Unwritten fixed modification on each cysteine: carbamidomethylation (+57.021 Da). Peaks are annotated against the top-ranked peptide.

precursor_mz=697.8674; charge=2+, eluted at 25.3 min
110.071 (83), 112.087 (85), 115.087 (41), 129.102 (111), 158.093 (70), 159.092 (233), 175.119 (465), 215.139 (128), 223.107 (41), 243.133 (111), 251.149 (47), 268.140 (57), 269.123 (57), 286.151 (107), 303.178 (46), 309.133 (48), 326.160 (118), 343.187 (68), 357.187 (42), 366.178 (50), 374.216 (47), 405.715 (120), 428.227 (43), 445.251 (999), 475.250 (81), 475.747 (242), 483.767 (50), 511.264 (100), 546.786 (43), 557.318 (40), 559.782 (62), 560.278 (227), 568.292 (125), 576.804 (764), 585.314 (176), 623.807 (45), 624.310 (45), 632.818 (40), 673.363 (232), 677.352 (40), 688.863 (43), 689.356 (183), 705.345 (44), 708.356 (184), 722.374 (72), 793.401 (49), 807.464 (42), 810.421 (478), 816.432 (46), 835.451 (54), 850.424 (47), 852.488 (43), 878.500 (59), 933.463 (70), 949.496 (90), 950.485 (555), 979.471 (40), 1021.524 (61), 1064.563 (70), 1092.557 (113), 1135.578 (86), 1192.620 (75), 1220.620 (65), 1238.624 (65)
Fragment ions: 175.119 [y(1)], 303.178 [y(2)], 374.216 [y(3)], 445.251 [y(4)], 560.278 [y(5)], 673.363 [y(6)], 810.421 [y(7)], 405.715 [y(7)^2], 483.767 [y(8)^2], 576.804 [y(9)^2], 243.133 [b(2)], 585.314 [b(4)], 722.374 [b(5)], 835.451 [b(6)], 950.485 [b(7)], 475.747 [b(7)^2], 1021.524 [b(8)], 511.264 [b(8)^2], 1092.557 [b(9)], 546.786 [b(9)^2], 1220.620 [b(10)], 158.093 [y(1)-NH3], 286.151 [y(2)-NH3], 357.187 [y(3)-NH3], 428.227 [y(4)-NH3], 793.401 [y(7)-NH3], 949.496 [y(8)-NH3], 475.250 [y(8)-NH3^2], 1135.578 [y(9)-NH3], 632.818 [y(10)-NH3^2], 568.292 [b(4)-NH3], 705.345 [b(5)-NH3], 933.463 [b(7)-NH3], 215.139 [a(2)], 557.318 [a(4)], 807.464 [a(6)], 1064.563 [a(9)], 1192.620 [a(10)], 688.863 [parent-H2O^2], 689.356 [parent-NH3^2], 251.149 [int. HL], 343.187 [int. WR], 366.178 [int. HLD], 110.071 [H immonium], 112.087 [R-NH3 immonium], 159.092 [W immonium]
Call: IEWRHLDAAQR
Match probability: 99%
Modified residues: none | Molecular formula: C61H95N21O17 | Error: -0.9 ppm | Matched intensity: 86% | Bonds covered: 9 of 10 | Neutral mass: 1393.720 Da | Residues the ladder does not order: I1-E2

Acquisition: The sample: run type: standard. How were the ions fragmented? By HCD. The peptides are synthetic standards.